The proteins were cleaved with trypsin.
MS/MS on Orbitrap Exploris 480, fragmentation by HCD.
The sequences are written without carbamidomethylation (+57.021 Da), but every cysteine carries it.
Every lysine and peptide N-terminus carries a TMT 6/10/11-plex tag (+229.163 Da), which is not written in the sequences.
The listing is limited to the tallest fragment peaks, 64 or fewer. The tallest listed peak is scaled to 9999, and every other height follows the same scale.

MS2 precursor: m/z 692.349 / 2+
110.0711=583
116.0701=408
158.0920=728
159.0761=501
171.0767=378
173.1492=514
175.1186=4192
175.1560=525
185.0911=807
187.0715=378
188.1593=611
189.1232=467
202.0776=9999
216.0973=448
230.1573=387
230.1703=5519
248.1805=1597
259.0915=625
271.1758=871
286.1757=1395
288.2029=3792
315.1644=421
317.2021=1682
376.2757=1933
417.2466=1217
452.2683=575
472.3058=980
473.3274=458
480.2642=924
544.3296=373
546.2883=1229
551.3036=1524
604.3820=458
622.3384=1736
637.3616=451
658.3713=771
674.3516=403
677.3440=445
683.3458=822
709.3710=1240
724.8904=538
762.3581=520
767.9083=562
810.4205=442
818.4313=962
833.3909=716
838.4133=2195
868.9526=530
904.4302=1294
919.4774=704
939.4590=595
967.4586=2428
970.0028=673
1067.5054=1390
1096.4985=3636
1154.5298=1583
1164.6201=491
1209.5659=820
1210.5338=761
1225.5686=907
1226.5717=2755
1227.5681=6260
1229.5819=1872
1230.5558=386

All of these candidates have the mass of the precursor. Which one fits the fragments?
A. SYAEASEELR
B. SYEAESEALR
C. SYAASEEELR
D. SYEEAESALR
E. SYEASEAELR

Option C, SYAASEEELR.

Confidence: high
Assignments:
158.09  y1-NH3
175.12  y1
230.17  tag ion
271.18  y2-NH3
288.20  y2
317.20  b1
417.25  y3
452.27  a2
480.26  b2
546.29  y4
551.30  b3
622.34  b4
683.35  p-H2O(2+)
709.37  b5
762.36  y6
810.42  a6
833.39  y7
838.41  b6
904.43  y8
939.46  a7
967.46  b7
1067.51  y9
1096.50  b8